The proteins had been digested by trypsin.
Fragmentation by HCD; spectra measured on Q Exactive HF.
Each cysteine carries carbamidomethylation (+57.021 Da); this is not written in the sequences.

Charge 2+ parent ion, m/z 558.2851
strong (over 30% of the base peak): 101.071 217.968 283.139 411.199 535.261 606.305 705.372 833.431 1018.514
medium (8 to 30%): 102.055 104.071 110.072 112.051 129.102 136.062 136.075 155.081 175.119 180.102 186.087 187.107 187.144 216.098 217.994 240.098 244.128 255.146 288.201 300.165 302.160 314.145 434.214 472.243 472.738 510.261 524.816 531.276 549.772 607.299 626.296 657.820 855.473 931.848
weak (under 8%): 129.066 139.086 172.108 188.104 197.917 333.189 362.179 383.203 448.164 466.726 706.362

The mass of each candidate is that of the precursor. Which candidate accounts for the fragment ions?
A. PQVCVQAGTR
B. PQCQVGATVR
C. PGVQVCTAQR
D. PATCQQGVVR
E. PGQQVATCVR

Answer: E (PGQQVATCVR). The number of matched b and y ions is 3 for A, 2 for B, 3 for C, 2 for D and 11 for E.

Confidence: near certain, 99%
Peak annotations:
  175.119 y1
  434.214 y3
  535.261 y4
  606.305 y5
  705.372 y6
  833.431 y7
  1018.514 y9
  155.081 b2
  283.139 b3
  411.199 b4
  510.261 b5
  472.243 y8-H2O^2+
  472.738 y8-NH3^2+
  255.146 a3
  383.203 a4
  549.772 parent-NH3^2+
  186.087 GQ internal
  314.145 GQQ internal
  101.071 imm Q